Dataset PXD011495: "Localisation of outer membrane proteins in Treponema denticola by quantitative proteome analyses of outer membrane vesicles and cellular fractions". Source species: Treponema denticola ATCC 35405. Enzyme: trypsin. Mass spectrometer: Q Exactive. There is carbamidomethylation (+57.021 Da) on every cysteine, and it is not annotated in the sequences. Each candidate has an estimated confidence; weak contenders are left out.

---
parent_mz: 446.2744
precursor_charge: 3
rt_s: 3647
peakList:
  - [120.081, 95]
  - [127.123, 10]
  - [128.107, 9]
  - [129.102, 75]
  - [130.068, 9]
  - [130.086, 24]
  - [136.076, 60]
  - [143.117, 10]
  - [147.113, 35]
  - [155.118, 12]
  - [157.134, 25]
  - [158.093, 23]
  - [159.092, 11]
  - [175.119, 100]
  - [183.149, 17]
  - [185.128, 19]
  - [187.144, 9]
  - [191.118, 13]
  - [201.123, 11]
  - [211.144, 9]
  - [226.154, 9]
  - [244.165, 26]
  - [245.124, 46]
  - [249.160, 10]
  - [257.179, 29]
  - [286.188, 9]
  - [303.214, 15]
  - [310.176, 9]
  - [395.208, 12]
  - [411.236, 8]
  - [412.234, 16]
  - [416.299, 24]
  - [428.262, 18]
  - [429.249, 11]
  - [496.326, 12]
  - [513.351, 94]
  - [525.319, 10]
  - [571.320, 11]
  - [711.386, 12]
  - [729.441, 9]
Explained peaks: 127.123 = a1; 155.118 = b1; 158.093 = y1-NH3; 159.092 = imm(W); 175.119 = y1; 183.149 = int IP-CO; 211.144 = int IP; 226.154 = b2; 257.179 = y4^2; 286.188 = y2-NH3; 303.214 = y2; 395.208 = b3-NH3; 412.234 = b3; 416.299 = y3; 496.326 = y4-NH3; 513.351 = y4; 525.319 = b4; 711.386 = b6
Call: [Delta:H(2)C(2)]-KAWIEGIPLKR
P(correct): 0.80
Close rivals: nothing close